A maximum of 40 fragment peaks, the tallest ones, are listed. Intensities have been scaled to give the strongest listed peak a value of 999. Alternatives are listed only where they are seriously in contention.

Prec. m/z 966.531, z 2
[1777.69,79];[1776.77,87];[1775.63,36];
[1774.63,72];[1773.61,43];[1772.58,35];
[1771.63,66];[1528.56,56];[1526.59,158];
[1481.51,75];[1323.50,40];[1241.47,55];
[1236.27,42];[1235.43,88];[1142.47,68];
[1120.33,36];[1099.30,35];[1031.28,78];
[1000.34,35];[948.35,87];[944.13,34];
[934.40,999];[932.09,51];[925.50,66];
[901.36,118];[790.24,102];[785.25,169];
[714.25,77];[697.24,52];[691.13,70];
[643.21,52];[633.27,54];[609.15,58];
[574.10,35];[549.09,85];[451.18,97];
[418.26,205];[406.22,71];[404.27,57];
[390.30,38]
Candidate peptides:
- [+304.2071]-VSTVVSENDM[+15.9949]VK[+304.2071] - 0.99
Theoretical neutral mass: 1931.0531 Da
Cleavages seen: 6 of 11
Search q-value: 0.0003
Peak assignments:
[1777.69,79] "n/a";[1776.77,87] "n/a";[1775.63,36] "n/a";
[1774.63,72] "n/a";[1773.61,43] "n/a";[1772.58,35] "n/a";
[1771.63,66] "n/a";[1528.56,56] "y11";[1526.59,158] "n/a";
[1481.51,75] "b11";[1323.50,40] "y9-NH3";[1241.47,55] "y8";
[1236.27,42] "b9 iso1";[1235.43,88] "b9";[1142.47,68] "y7";
[1120.33,36] "b8";[1099.30,35] "n/a";[1031.28,78] "n/a";
[1000.34,35] "n/a";[948.35,87] "n/a";[944.13,34] "n/a";
[934.40,999] "n/a";[932.09,51] "n/a";[925.50,66] "n/a";
[901.36,118] "n/a";[790.24,102] "b5";[785.25,169] "n/a";
[714.25,77] "n/a";[697.24,52] "y3";[691.13,70] "b4";
[643.21,52] "n/a";[633.27,54] "n/a";[609.15,58] "n/a";
[574.10,35] "b3-H2O";[549.09,85] "n/a";[451.18,97] "y1";
[418.26,205] "n/a";[406.22,71] "n/a";[404.27,57] "b1";
[390.30,38] "n/a"

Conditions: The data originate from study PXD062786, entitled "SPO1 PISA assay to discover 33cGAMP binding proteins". The analysed material came from Bacillus phage SPO1. Recorded for this sample: material: phage-infected cell lysate; extract: soluble protein after heat treatment (PISA); multiplexed conditions: buffer control, 3′3′-cGAMP 200 µM, 3′3′-cGG 200 µM; heat gradient 48–58 °C. The protease used was trypsin. Fragment spectra were generated by CID and measured on Orbitrap Eclipse. The fragment scans are low resolution (about ±0.5 m/z).